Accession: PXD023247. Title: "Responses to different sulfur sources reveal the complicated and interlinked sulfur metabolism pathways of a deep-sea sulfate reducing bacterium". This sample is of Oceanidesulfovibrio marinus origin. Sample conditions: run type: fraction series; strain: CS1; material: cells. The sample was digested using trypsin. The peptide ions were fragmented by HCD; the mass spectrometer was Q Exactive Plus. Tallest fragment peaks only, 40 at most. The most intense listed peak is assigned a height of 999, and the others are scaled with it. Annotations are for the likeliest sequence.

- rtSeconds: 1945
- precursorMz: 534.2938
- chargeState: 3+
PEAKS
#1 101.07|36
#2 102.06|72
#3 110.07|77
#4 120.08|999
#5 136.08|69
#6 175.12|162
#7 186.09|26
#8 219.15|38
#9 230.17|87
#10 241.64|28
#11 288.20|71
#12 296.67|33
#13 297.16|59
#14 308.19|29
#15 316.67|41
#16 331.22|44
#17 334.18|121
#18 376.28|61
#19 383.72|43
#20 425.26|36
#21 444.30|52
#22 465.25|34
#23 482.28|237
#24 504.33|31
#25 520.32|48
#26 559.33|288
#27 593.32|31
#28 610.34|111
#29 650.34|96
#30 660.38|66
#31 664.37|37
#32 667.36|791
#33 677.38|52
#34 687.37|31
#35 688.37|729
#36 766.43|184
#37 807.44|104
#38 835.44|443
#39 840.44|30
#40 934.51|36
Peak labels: imm. Q = 101.07, imm. E = 102.06, imm. H = 110.07, imm. F = 120.08, y1 = 175.12, internal GQ = 186.09, tag ion = 230.17, y4²⁺ = 241.64, y2 = 288.20, y5-NH3²⁺ = 297.16, b1 = 331.22, y6²⁺ = 334.18, y7²⁺ = 383.72, y3 = 425.26, b2 = 444.30, y4-NH3 = 465.25, y4 = 482.28, b3 = 559.33, y5-NH3 = 593.32, y5 = 610.34, y6-NH3 = 650.34, a4 = 660.38, y6 = 667.36, b4 = 688.37, y7 = 766.43, a5 = 807.44, b5 = 835.44, b6 = 934.51
Best match: (+229.16)-TLDEFVGQGHLR (0.99)
Chemical formula: C68[13C]4H114N19[15N]O21
Precursor error: +1.5 ppm
Share of listed intensity explained: 91%
Bond coverage: 11 of 11
From protein: Replication-associated recombination protein A (E8L03_03940, A0ABX6NNF1)
Protein positions: 19-30
Measured neutral mass: 1599.860 Da
Residues the ladder does not order: none